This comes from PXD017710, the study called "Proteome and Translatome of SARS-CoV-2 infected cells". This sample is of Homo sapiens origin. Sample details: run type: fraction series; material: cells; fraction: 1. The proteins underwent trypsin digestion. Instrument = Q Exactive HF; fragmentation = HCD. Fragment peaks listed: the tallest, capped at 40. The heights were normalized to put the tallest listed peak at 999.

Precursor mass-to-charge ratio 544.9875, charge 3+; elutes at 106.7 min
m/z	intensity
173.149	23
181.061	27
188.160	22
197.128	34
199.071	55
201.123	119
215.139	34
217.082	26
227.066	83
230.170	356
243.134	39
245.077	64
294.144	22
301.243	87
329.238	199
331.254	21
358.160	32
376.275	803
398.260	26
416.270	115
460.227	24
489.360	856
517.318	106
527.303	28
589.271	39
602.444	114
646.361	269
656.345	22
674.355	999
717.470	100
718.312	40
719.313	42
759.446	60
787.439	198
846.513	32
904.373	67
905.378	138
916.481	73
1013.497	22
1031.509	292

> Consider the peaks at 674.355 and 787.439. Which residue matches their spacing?
Measured gap 113.084 versus residue mass 113.084: a match to leucine or isoleucine (L/I).

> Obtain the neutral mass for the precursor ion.
First m/z − 1.00728, then × 3: 1631.941 Da.

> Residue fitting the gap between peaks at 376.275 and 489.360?
Gap of 113.085 observed, consistent with residue mass 113.084 for leucine or isoleucine (L/I).

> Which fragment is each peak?
int(SE-H2O): 199.071
int(EI-CO): 215.139
int(SE): 217.082
int(ED-H2O): 227.066
tag ion: 230.170
int(EI): 243.134
int(ED): 245.077
a1: 301.243
b1: 329.238
int(IED): 358.160
y1: 376.275
b2-H2O: 398.260
b2: 416.270
y2: 489.360
a3: 517.318
b3-H2O: 527.303
y3: 602.444
a4: 646.361
b4-H2O: 656.345
b4: 674.355
y4: 717.470
a5: 759.446
b5: 787.439
y5: 846.513
b6: 916.481
b7-H2O: 1013.497
b7: 1031.509

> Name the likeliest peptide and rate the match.
(tmt)-VSEEIEDIIK(tmt)
Certainty: 99%
Alternative assignments: none close

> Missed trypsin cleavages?
Missed sites: 0.

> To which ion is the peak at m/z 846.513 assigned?
It is y5 at m/z 846.513: the last 5 residues (EDIIK), charge 1+.

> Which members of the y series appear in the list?
y1, y2, y3, y4 and y5.